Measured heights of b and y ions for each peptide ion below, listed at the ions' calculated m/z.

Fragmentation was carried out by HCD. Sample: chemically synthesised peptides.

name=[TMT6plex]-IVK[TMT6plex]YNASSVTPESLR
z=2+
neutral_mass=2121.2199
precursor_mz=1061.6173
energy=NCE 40
343.254 100 b1
175.119 84 y1
375.235 60 y3
442.323 51 b2
601.330 44 y5
661.398 32 b8++
799.581 31 b3
617.882 24 b7++
761.456 16 b10++
1076.687 16 b5
702.378 14 y6
1046.548 14 y10
288.203 13 y2
710.932 13 b9++
1323.654 13 y12
1160.591 12 y11
962.644 10 b4
888.479 9 y8
975.511 9 y9
801.446 8 y7
1147.724 8 b6
890.494 7 y14++
1234.756 6 b7
1321.788 6 b8
840.960 4 y13++
874.503 3 b12++
504.278 2 y4
1420.856 2 b9

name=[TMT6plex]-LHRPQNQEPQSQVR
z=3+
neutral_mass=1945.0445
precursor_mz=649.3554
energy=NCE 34
616.839 100 b8++
714.389 58 y6
175.119 53 y1
617.337 48 y5
836.939 33 b12++
802.406 23 y13++
886.474 21 b13++
729.394 20 b10++
552.317 18 b7++
318.711 14 b3++
343.254 13 b1
772.910 13 b11++
655.826 12 y11++
357.698 9 y6++
843.432 9 y7
665.365 7 b9++
733.877 7 y12++
488.288 6 b6++
636.414 4 b3

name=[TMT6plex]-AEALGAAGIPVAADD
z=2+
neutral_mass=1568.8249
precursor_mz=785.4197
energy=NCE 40
870.488 100 b8
742.430 48 b6
671.393 47 b5
813.467 38 b7
501.287 35 b3
614.371 30 b4
249.072 27 y2
430.250 23 b2
983.572 15 b9
301.207 11 b1
587.267 11 y6
391.146 6 y4
134.045 4 y1
320.109 4 y3
490.214 1 y5

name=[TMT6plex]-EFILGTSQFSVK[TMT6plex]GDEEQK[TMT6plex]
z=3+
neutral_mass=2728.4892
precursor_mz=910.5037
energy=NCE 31
359.213 100 b1
376.276 100 y1
506.281 100 b2
619.365 100 b3
732.449 100 b4
762.419 100 y4
890.518 100 b6
898.522 100 b12++
934.468 100 y6
984.546 100 b14++
999.531 100 y14++
1056.073 100 y15++
504.334 50 y2
646.367 50 y7++
1113.588 50 b16++
1186.149 50 y17++

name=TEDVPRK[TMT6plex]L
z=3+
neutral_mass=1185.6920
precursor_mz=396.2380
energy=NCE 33
478.808 100 y6++
421.295 97 y5++
543.329 60 y7++
371.760 45 y4++
231.098 10 b2
489.360 8 y2
346.124 3 b3
132.102 2 y1
323.234 2 y3++
742.514 2 y4

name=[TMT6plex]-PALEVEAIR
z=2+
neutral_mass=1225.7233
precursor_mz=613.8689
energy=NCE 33
175.119 100 y1
359.240 62 y3
640.387 58 b4
868.498 49 b6
939.535 46 b7
587.351 31 y5
739.455 27 b5
398.260 26 b2
511.344 21 b3
1052.619 20 b8
829.478 15 y7
716.394 14 y6
900.515 11 y8
288.203 4 y2
488.283 4 y4
327.223 2 b1

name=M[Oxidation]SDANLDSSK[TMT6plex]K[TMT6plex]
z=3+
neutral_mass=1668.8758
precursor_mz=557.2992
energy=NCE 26
511.816 100 y5++
625.379 70 y7++
718.411 61 y9++
568.358 56 y6++
660.898 48 y8++
454.302 41 y4++
761.927 27 y10++
235.075 23 b2
350.102 15 b3
421.139 11 b4
376.276 9 y1
410.786 9 y3++
535.182 7 b5
648.266 7 b6
367.270 4 y2++
763.293 3 b7

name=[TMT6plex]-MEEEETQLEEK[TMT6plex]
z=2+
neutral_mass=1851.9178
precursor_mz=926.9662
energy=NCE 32
376.276 100 y1
505.318 83 y2
877.381 74 b5
490.253 67 b2
634.361 61 y3
361.211 56 b1
1106.487 55 b7
619.296 54 b3
748.339 51 b4
976.551 51 y6
747.445 50 y4
1348.614 42 b9
978.429 39 b6
1219.571 39 b8
1105.594 32 y7
1477.657 31 b10
1234.636 29 y8
875.504 28 y5
1492.722 27 y10
1363.679 26 y9

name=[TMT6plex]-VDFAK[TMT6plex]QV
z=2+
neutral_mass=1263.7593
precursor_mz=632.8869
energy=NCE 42
444.266 100 b2
329.239 39 b1
591.334 33 b3
662.371 32 b4
821.508 29 y5
936.535 25 y6
603.403 22 y3
510.318 19 b5++
674.440 17 y4
574.347 10 b6++